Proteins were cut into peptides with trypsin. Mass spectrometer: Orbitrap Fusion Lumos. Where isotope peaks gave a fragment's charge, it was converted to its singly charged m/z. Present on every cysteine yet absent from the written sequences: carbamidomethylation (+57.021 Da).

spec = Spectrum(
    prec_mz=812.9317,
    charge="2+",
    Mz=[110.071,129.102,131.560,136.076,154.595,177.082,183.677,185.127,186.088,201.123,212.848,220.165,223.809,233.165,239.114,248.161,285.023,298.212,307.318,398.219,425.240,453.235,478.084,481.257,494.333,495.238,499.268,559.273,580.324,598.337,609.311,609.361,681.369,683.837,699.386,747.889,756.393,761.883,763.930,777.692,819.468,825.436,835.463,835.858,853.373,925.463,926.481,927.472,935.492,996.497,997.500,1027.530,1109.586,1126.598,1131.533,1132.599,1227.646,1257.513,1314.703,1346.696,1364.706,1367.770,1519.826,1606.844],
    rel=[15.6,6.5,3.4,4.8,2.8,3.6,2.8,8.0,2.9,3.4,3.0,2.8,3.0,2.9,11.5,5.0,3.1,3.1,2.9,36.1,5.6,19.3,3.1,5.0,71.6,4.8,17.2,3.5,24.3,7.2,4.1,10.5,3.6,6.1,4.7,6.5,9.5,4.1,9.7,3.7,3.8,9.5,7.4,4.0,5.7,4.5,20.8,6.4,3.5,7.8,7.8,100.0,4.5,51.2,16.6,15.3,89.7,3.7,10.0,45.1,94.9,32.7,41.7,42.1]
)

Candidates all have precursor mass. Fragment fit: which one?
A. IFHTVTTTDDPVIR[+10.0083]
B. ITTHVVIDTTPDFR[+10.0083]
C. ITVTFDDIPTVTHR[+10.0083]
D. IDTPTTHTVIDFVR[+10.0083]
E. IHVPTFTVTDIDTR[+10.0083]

A, that is, IFHTVTTTDDPVIR[+10.0083]. A count of matched b and y ions gives 16 for A, 2 for B, 2 for C, 2 for D and 2 for E.

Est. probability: 99%
Ion assignments: 185.13 is y1; 298.21 is y2; 494.33 is y4; 609.36 is y5; 825.44 is y7; 926.48 is y8; 1027.53 is y9; 1126.60 is y10; 1227.65 is y11; 1364.71 is y12; 756.39 is y13^2+; 398.22 is b3; 499.27 is b4; 598.34 is b5; 699.39 is b6; 1131.53 is b10; 1346.70 is y12-18; 481.26 is b4-18; 580.32 is b5-18; 681.37 is b6-18; 233.17 is a2; 201.12 is int(TV); 239.11 is int(HT); 425.24 is int(DPVI); 110.07 is imm H